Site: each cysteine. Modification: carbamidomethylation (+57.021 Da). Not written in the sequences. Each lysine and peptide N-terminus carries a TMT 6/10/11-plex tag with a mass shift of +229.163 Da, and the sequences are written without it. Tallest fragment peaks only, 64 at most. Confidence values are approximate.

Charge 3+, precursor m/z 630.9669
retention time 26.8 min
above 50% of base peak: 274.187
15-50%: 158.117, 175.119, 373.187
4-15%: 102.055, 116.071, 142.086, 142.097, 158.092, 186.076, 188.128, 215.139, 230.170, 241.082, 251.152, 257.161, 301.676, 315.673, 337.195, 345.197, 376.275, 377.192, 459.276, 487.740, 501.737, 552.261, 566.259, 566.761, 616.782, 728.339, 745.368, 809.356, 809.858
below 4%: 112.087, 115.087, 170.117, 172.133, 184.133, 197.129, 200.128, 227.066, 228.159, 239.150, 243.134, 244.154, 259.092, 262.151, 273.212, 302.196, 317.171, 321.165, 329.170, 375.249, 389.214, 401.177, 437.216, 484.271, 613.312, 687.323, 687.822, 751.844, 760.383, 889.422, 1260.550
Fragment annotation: 102.055 (imm. E), 112.087 (imm. R-NH3), 158.092 (y1-NH3), 175.119 (y1), 215.139 (int. EL-CO), 230.170 (cleaved tag), 241.082 (int. EE-H2O), 243.134 (int. EL), 251.152 (b2^2+), 257.161 (y2-NH3), 259.092 (int. EE), 274.187 (y2), 315.673 (b3^2+), 345.197 (b1), 373.187 (b4^2+), 389.214 (y3), 401.177 (int. RED), 437.216 (b5^2+), 484.271 (b2-NH3), 501.737 (b6^2+), 566.259 (b7^2+), 566.761 (b7^2+ 13C), 613.312 (b3-NH3), 687.323 (b9^2+), 687.822 (b9^2+ 13C), 728.339 (b4-NH3), 745.368 (b4), 751.844 (b10^2+), 760.383 (y6), 809.356 (b11^2+), 809.858 (b11^2+ 13C), 889.422 (y7), 1260.550 (b8)
Assignment: DREDQEEELEDVR [confident]
Modified residues: only the fixed ones
Monoisotopic mass: 1889.8806 Da
Intensity explained: 67%
Bond coverage: 12 of 12
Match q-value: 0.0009
Source protein: Myosin XVIIIb (Myo18b, E9PV66)
Position in protein: 1775-1787
Organism: Mus musculus
Observed mass: 1889.879 Da
Order not shown by the fragments: none

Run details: Species of origin: Mus musculus. Experimental condition: strain: C57BL/6 background; material: tibialis anterior muscle; health: mixed: healthy and Duchenne muscular dystrophy models; time: 16 weeks of age; multiplexed genotypes: wild type, mdx, mdx52 (3 mice each); fraction: IEF fraction 07. The enzyme used for digestion was trypsin. MS2 spectra: HCD, acquired on Q Exactive.